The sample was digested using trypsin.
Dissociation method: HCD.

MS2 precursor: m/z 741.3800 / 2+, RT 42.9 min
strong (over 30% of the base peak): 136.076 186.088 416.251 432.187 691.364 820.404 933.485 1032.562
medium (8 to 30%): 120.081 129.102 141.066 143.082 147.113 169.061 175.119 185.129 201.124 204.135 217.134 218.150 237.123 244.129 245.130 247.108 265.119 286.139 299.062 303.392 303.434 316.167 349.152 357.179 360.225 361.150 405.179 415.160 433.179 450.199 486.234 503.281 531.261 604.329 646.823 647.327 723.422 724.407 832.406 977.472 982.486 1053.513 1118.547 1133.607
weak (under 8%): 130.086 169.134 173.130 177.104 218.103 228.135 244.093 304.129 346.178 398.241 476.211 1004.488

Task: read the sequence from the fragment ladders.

Precursor m/z 741.3800 at 2+ works out to 1480.745 Da neutral mass.

The y ions, taken from the C-terminus, build up from water plus a proton (19.018):
y1 147.113: +128.095 = K
y2 218.150: +71.037 = A
y4 416.251: +198.101 = a gap that could be P + T
y5 503.281: +87.030 = S
y6 604.329: +101.048 = T
y7 691.364: +87.035 = S
y8 820.404: +129.040 = E
y9 933.485: +113.081 = L/I
y10 1032.562: +99.077 = V
y11 1133.607: +101.045 = T
Remainder from the last y ion to MH+: 348.15 = a stretch of undetermined residues

b ions, from the N-terminus, starting at a proton (1.007):
b2 186.088: +185.081 = a gap that could be A + N, or G + Q
b3 349.152: +163.064 = Y
b4 450.199: +101.047 = T

Result: [185.081 Da]YTVLESTS[198.101 Da]AK, incomplete where a mass is shown. Leu and Ile weigh the same, so both are written L.

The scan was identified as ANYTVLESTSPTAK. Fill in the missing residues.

185.081: AN, 185.080 by calculation
198.101: PT, 198.100 by calculation
Whole peptide: calculated 1480.741 Da, measured 1480.745.

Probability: 0.99
What each peak is:
129.102 → y1-H2O
130.086 → y1-NH3
136.076 → imm(Y)
147.113 → y1
169.061 → b2-NH3
186.088 → b2
201.124 → y2-NH3
218.150 → y2
237.123 → internal-YT-CO
247.108 → internal-YT-H2O
265.119 → internal-YT
286.139 → internal-TSP
349.152 → b3
357.179 → internal-SPTA
398.241 → y4-H2O
416.251 → y4
432.187 → b4-H2O
450.199 → b4
503.281 → y5
531.261 → b5-H2O
604.329 → y6
691.364 → y7
820.404 → y8
933.485 → y9
1032.562 → y10
1133.607 → y11